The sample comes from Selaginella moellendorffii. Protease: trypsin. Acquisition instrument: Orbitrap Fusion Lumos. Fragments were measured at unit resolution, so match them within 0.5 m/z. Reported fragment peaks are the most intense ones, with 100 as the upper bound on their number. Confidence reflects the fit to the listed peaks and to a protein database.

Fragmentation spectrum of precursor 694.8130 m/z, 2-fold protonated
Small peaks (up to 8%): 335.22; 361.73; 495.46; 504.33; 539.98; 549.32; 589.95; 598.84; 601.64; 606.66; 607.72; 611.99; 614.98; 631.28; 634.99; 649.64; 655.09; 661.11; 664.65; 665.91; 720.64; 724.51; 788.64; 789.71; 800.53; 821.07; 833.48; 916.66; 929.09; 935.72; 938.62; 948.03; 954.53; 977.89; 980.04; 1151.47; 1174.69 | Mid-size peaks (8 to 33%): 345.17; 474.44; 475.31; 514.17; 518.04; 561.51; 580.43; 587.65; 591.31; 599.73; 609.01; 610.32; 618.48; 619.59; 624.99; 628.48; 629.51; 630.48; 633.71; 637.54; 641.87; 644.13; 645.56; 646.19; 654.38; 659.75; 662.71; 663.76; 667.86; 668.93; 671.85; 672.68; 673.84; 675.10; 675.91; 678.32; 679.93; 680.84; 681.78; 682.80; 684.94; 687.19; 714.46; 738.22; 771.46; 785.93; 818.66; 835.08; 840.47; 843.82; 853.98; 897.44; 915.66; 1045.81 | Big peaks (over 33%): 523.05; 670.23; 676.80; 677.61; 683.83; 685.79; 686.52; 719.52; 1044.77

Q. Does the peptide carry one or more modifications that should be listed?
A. No, there is none to report.

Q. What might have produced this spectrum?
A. DGGDPEVTGSPTEK 99%

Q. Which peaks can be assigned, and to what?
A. b4 345.17; y4 or y9^2 474.44; y10^2 523.05; y5 561.51; y11^2 580.43; y12^2 609.01; y6 618.48; y6 iso1 619.59; y13^2 637.54; p-H2O^2 685.79; y7 719.52; y7 iso1 720.64; b8 771.46; y8 818.66; b10-H2O 897.44; y10 1044.77; y10 iso1 1045.81

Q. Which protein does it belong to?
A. Calcium-transporting ATPase (ACA9A-2, D8S012), residues 557 to 570 (shared; other genes: 1).